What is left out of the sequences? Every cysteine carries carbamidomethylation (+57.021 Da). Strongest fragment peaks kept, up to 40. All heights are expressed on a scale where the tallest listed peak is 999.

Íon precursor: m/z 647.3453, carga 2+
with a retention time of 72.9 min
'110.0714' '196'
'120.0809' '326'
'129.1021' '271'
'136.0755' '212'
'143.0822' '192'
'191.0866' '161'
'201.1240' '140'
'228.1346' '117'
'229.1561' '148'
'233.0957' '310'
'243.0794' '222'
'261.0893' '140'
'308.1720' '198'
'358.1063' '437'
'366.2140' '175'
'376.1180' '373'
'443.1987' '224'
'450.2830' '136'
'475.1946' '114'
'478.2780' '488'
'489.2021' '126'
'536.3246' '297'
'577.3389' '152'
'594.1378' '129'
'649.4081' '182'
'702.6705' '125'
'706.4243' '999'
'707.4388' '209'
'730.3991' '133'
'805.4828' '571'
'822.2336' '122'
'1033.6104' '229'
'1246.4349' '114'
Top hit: EMDLVGLGLHPL, confident
Modifications: none; Elemental formula: C58H96N14O17S; Monoisotopic mass: 1292.6799 Da; Error: -2.9 ppm; Share of listed intensity explained: 59%; Bond coverage: 8 of 11; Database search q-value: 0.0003; Precursor neutral mass: 1292.676 Da; Cleavage: one end was not made by the enzyme; Order not fixed by the main ion series: E1-M2, G8-L9, P11-L12
Assignments: H immonium 110.0714; int. GLG 228.1346; y2 229.1561; a2 233.0957; b2-H2O 243.0794; b2 261.0893; int. GLH 308.1720; b3-H2O 358.1063; y3 366.2140; b3 376.1180; b4 489.2021; y5 536.3246; y6 649.4081; y7 706.4243; y8 805.4828; y10 1033.6104

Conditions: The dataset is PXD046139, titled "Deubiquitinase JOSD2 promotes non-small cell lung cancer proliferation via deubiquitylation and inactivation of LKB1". Organism: Homo sapiens. Experimental condition: material: cell lysate affinity pull-down. Protease used: trypsin. The peptide ions were fragmented by HCD; the mass spectrometer was Q Exactive Plus.